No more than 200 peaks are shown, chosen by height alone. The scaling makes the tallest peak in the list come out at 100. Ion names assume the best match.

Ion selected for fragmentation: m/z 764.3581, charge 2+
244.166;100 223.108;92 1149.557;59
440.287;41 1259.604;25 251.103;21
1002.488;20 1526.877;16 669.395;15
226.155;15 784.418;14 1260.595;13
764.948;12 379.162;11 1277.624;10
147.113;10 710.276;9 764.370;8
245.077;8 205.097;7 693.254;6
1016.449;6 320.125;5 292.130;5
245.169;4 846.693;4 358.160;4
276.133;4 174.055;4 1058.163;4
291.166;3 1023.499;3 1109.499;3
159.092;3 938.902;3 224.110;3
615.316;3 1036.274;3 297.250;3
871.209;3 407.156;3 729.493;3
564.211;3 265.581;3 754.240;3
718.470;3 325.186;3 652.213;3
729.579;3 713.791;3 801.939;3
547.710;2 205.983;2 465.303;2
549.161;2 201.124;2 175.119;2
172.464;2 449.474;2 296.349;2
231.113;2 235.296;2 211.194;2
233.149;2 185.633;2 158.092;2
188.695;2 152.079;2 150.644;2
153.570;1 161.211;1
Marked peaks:
* 147.113 = y1 +K
* 244.166 = y2 +P
* 440.287 = y4 +PV
* 669.395 = y6 +TQ
* 784.418 = y7 +D
* 1002.488 = y8 +W(+31.99)
* 1149.557 = y9 +F
* 1277.624 = y10 +Q
* 251.103 = b2 +SY
* 379.162 = b3 +Q
* 226.155 = y2-H2O
* 1259.604 = y10-H2O
* 223.108 = a2
* 276.133 = QF internal
* 292.130 = YQ internal
* 325.186 = QPV internal
* 159.092 = Imm-W
* 224.110 = a2 isotope
* 245.169 = y2 isotope
Candidates:
1) SYQFW(+31.99)DTQPVPK, 0.90
Modified residues: dioxidation on W5 | Error: -1.6 ppm | Share of listed intensity explained: 70% | Cleavages seen: 8 of 11 | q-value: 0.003 | Source protein: Glycylpeptide N-tetradecanoyltransferase 1 (Nmt1, O70310) | Species: Mus musculus | Neutral mass: 1526.702 Da | Order not shown by the fragments: S1-Y2, T7-Q8, P9-V10

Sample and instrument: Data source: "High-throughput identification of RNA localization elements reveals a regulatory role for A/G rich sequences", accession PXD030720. This sample is of Mus musculus origin. The sample: material: RNA pull-down eluate from differentiated neuronal cell lysate; extract: desthiobiotinylated RNA affinity purification. Peptides were produced with trypsin as the protease. Instrument | Q Exactive HF. The software merged each recognised isotope cluster into one peak at charge 1.